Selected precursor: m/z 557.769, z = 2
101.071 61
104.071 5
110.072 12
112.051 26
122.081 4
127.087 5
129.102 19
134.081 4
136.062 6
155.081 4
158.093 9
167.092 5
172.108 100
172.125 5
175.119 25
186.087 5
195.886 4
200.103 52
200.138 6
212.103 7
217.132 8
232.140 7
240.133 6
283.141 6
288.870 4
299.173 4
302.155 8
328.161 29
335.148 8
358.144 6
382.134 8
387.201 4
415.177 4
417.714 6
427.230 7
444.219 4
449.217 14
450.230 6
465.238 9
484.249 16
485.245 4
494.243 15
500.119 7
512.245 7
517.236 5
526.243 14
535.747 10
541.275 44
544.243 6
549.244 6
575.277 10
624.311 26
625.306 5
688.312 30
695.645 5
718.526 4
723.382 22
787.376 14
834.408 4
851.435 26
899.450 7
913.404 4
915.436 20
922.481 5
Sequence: [Carbamidomethyl]-AAQVM[Oxidation]GPPDR (0.70) or something else (0.30)
Marked peaks: 172.108 a(2), 101.071 a(1), 200.103 b(2), 541.275 y(5), 688.312 y(6), 328.161 b(3), 624.311 y(6)-CH4SO, 851.435 y(8)-CH4SO, 175.119 y(1), 723.382 y(7)-CH4SO, 915.436 y(8), 484.249 y(4), 787.376 y(7), 449.217 y(8)-H2O++, 158.093 y(1)-NH3, 427.230 b(4), 922.481 y(9)-CH4SO, 127.087 int GP-CO, 299.173 int AQV, 387.201 y(3), 155.081 int GP

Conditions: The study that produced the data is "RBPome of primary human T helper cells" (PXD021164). The sample was obtained from Homo sapiens. Sample conditions: material: CD4+ T helper cells (TH0 culture); treatment: UV crosslinking; extract: oligo-dT RNA interactome capture eluate, RNase treated. The proteins underwent trypsin digestion. Instrument: Q Exactive HF, HCD.